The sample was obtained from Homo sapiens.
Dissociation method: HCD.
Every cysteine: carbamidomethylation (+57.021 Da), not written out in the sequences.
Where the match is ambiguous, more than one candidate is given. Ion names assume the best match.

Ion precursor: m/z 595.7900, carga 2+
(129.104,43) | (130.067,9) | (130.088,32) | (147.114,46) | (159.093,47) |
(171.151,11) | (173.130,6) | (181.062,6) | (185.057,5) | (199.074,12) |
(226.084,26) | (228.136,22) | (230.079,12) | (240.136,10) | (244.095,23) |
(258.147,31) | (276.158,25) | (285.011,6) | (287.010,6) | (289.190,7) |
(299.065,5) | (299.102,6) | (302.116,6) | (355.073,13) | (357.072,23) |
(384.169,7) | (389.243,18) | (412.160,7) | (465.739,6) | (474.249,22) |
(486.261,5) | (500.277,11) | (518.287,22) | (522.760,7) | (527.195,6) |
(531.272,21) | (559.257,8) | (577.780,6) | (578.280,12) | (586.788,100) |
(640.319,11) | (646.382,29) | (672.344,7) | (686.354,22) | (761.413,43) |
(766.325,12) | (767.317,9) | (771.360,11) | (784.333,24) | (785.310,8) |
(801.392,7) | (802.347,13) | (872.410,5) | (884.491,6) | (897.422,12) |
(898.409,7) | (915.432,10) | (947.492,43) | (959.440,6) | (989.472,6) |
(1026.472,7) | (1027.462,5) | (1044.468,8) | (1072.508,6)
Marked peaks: 147.114 y1, 276.158 y2, 389.243 y3, 518.287 y4, 646.382 y5, 761.413 y6, 947.492 y7, 474.249 y7^2+, 531.272 y8^2+, 244.095 b2, 802.347 b6, 915.432 b7, 1044.468 b8, 129.104 y1-H2O, 130.088 y1-NH3, 258.147 y2-H2O, 500.277 y4-H2O, 465.739 y7-NH3^2+, 522.760 y8-NH3^2+, 226.084 b2-H2O, 527.195 b4-H2O, 784.333 b6-H2O, 785.310 b6-NH3, 897.422 b7-H2O, 898.409 b7-NH3, 1026.472 b8-H2O, 586.788 prec-H2O^2+, 302.116 WD internal, 486.261 DKEI internal, 559.257 WDKE internal, 159.093 imm W
Putative peptide: ENWDKEIEK (prob. 0.99)
Modifications: none | Formula: C52H79N13O19 | Monoisotopic mass: 1189.5615 Da | Precursor error: +3.3 ppm | Explained intensity: 70% | Observed mass: 1189.565 Da